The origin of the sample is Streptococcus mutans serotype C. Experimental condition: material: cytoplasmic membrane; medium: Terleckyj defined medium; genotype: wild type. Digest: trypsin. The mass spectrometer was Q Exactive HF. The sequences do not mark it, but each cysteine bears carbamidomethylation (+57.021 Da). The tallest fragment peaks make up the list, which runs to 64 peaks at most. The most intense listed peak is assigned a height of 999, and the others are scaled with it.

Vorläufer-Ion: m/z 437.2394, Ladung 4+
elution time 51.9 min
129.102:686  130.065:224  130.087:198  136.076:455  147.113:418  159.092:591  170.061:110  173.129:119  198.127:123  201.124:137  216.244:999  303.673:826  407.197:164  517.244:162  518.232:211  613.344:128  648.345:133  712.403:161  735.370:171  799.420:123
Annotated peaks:
| m/z | ion |
|---|---|
| 147.113 | y1 |
| 407.197 | y3 |
| 648.345 | y5 |
| 735.370 | y6 |
| 613.344 | b5 |
| 712.403 | b6 |
| 129.102 | y1-H2O |
| 130.087 | y1-NH3 |
| 517.244 | y4-H2O |
| 518.232 | y4-NH3 |
| 159.092 | imm. W |
Putative peptide: RKAQEVWLSLQMEK (confidence 0.90)
Monoisotopic mass: 1744.9294 Da | Error: -0.5 ppm | Intensity explained: 49% | Backbone bonds with an ion: 6 of 13 | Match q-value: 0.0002 | From protein: Penicillin-binding protein PBP1A (pbp1a, A0AAX1K0V0) | Species: Streptococcus mutans | Order taken from the database: R1-E5, W7-L8, L10-Q11, M12-E13